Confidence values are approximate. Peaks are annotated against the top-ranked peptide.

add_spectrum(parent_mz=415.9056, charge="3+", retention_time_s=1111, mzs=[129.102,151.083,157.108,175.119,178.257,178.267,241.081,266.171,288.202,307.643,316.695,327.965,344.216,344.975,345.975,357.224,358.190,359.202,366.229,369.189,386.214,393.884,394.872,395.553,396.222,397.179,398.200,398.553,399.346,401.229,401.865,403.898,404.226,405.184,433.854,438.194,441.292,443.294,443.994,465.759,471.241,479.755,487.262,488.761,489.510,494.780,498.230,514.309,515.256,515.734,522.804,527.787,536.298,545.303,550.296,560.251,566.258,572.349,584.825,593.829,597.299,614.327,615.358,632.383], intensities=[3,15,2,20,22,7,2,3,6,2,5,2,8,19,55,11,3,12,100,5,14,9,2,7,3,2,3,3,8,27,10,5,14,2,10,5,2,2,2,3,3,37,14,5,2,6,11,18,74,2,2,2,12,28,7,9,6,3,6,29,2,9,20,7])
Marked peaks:
y1-H2O 157.11
y1 175.12
y4++ 266.17
y2 288.20
y5++ 316.70
y6-H2O++ 357.22
b6++ 358.19
y6++ 366.23
b3-NH3 369.19
b3 386.21
b8-NH3++ 471.24
b8++ 479.76
a4 487.26
y8++ 494.78
b4-NH3 498.23
y4-NH3 514.31
b4 515.26
b9-NH3++ 527.79
b9++ 536.30
y9++ 545.30
b5-NH3 597.30
b5 614.33
y5-NH3 615.36
y5 632.38
Proposed peptide: RTQEVTSRIR
Confidence: 99%
Mods: none | Chemical formula: C50H92N20O17 | Monoisotopic mass: 1244.6949 Da | Error: +0.0 ppm | Backbone bonds with an ion: 8 of 9 | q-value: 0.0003 | From protein: Nitric oxide synthase 3 (NOS3, P29474) | Position in protein: 1165-1174 | Taxon: Homo sapiens

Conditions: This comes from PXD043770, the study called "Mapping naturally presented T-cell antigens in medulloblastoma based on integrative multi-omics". The sample was sourced from Homo sapiens. Sample conditions: material: brain tumor tissue; clinical group: medulloblastoma; extract: HLA class I immunoprecipitation (W6/32). There was no protease digestion in this experiment. Precursors were fragmented using CID; instrument: Orbitrap Fusion Lumos.